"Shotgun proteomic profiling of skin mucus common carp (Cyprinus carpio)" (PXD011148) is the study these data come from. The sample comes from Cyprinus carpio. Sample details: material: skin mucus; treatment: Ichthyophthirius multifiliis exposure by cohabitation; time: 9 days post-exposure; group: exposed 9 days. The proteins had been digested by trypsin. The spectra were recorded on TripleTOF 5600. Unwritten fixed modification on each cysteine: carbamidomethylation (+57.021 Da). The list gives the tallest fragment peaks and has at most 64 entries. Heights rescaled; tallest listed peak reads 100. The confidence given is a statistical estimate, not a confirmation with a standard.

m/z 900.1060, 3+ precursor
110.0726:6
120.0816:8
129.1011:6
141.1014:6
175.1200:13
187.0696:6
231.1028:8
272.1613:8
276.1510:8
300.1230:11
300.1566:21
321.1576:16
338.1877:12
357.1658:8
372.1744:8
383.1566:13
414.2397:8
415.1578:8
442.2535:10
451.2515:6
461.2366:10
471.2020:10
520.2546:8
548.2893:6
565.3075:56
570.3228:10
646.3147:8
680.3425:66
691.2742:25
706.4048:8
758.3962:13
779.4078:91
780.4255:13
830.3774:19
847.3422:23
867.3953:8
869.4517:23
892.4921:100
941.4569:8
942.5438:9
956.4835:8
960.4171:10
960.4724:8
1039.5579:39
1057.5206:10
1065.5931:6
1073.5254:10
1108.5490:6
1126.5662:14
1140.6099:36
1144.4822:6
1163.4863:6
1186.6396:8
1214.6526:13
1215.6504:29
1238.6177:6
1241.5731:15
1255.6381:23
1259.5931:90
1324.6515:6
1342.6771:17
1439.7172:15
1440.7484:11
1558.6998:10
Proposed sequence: DAILGVHYSTSDPSDTFLVDNIYR
Probability: 0.99
Chemical formula: C120H180N30O41 | Intensity explained: 67% | Cleavages seen: 16 of 23 | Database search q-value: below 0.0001 | Species: Cyprinus carpio | Stretches of unproven order: D1-A2, L4-Y8, S11-D12, N21-I22
Fragment assignments: 110.0726 immonium H, 120.0816 immonium F, 175.1200 y1, 187.0696 b2, 272.1613 a3, 300.1566 b3, 321.1576 y2-17, 338.1877 y2, 548.2893 y4-17, 565.3075 y4, 680.3425 y5, 779.4078 y6, 830.3774 b16^2, 869.4517 b8, 892.4921 y7, 956.4835 b9, 960.4724 b18^2, 1039.5579 y8, 1057.5206 b10, 1126.5662 b11-18, 1140.6099 y9, 1238.6177 y10-17, 1241.5731 b12-18, 1255.6381 y10, 1259.5931 b12, 1324.6515 y11-18, 1342.6771 y11, 1439.7172 y12, 1558.6998 b15